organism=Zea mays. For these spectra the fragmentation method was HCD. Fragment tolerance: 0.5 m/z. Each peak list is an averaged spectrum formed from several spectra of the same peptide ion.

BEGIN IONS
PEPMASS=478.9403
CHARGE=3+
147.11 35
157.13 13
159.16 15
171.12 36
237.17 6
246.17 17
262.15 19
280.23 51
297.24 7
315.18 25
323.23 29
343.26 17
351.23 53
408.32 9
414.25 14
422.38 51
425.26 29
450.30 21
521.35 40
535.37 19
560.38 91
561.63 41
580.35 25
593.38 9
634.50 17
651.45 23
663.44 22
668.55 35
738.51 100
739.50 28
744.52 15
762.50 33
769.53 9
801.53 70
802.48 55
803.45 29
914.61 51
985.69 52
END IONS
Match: VAAAHAIGAIAENVK
Reliability: 99%
PTMs: none
Molecular formula: C63H107N19O19
Monoisotopic mass: 1433.7991 Da
Intensity explained: 49%
Bonds covered: 11 of 14
Residues whose order the peaks leave open: A11-N13
Explained peaks: 147.11 y(1) | 157.13 b(4)++ | 171.12 b(2) | 246.17 y(2) | 343.26 y(3)-NH3 | 422.38 y(13)+++ | 450.30 b(5) | 521.35 b(6) | 560.38 y(5) | 634.50 b(7) | 668.55 y(14)++ | 744.52 y(7) | 762.50 b(9) | 801.53 y(8) | 914.61 y(9) | 985.69 y(10)